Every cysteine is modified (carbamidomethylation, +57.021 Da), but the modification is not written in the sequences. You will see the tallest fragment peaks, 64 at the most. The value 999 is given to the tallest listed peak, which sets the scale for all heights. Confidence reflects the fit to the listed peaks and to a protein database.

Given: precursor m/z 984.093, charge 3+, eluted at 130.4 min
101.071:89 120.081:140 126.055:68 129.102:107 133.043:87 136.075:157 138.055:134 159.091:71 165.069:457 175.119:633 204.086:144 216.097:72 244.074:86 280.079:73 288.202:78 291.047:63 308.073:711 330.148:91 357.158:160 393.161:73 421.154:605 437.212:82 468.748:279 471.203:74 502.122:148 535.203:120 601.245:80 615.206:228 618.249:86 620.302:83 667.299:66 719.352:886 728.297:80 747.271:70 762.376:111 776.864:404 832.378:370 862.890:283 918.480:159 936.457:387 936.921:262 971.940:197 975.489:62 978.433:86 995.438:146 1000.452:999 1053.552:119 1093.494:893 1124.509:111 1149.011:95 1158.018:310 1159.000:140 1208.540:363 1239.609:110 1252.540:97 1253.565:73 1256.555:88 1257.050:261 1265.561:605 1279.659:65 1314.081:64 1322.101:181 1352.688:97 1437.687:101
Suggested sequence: M(ox)CINTEWGAFGDDGSLEDIRTEFDR
Posterior probability: 99%
Elemental formula: C124H184N34O46S2 | Theoretical neutral mass: 2949.2545 Da | Cleavages seen: 14 of 24 | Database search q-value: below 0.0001 | Observed mass: 2949.257 Da
Labelled peaks: 120.081 = immonium F, 133.043 = immonium C(cam), 159.091 = immonium W, 175.119 = y1, 216.097 = int. NT, 244.074 = b2-CH4SO, 280.079 = a2, 308.073 = b2, 357.158 = b3-CH4SO, 393.161 = a3, 421.154 = b3, 437.212 = y3, 468.748 = y7++, 471.203 = b4-CH4SO, 535.203 = b4, 667.299 = y5, 719.352 = y12++, 747.271 = b6-H2O, 776.864 = y13++, 862.890 = y15++, 918.480 = y7-H2O, 971.940 = y17++, 1000.452 = y18++, 1093.494 = y19++, 1149.011 = y20-H2O++, 1158.018 = y20++, 1208.540 = y21++, 1256.555 = y22-H2O++, 1257.050 = y22-NH3++, 1265.561 = y22++, 1322.101 = y23++, 1437.687 = y12

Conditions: The sample was sourced from Mus musculus. Sample details: genotype: wild type; material: forebrain; extract: integral membrane fraction (carbonate-extracted); time: adult. Proteolysis: trypsin.